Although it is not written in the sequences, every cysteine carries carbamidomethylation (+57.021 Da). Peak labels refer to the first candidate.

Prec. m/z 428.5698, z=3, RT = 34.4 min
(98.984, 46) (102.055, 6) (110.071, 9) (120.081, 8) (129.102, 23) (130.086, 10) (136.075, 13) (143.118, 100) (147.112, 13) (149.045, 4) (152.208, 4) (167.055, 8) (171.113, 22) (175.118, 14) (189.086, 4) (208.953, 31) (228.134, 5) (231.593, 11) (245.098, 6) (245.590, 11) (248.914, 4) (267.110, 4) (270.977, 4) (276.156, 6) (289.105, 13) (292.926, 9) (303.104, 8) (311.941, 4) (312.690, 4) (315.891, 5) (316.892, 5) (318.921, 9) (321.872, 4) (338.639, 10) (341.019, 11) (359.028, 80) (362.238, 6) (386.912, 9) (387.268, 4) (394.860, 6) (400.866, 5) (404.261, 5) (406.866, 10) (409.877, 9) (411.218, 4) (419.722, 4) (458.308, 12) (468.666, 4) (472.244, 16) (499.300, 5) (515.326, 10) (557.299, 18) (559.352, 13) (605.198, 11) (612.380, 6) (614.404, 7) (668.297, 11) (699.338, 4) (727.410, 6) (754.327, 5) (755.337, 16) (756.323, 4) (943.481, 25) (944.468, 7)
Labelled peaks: 147.112: y1; 362.238: y3; 499.300: y4; 612.380: y5; 727.410: y6; 943.481: y8; 472.244: y8++; 171.113: b2; 228.134: b3; 557.299: b6; 129.102: y1-H2O; 130.086: y1-NH3; 419.722: y7-H2O++; 143.118: a2; 102.055: immonium E; 110.071: immonium H
Candidate: GLGISEDLHSKK
Assignment confidence: 99%
Elemental formula: C55H94N16O19
Theoretical neutral mass: 1282.6881 Da
Mass error: -0.4 ppm
Intensity explained: 36%
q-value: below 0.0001
From protein: ABC efflux transporter ATP-binding protein (BATR1942_04980, A0ABN3Z7D6)
Neutral mass: 1282.688 Da
Stretches of unproven order: G1-L2, S5-E6, S10-K11

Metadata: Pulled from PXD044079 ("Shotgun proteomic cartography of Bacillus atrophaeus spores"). Species sampled: Bacillus atrophaeus ATCC 9372. Sample conditions: strain: ATCC 9372; material: spores; extract: SDS-PAGE single band, trypsin digest. Digestion: trypsin. Recorded on Q Exactive HF.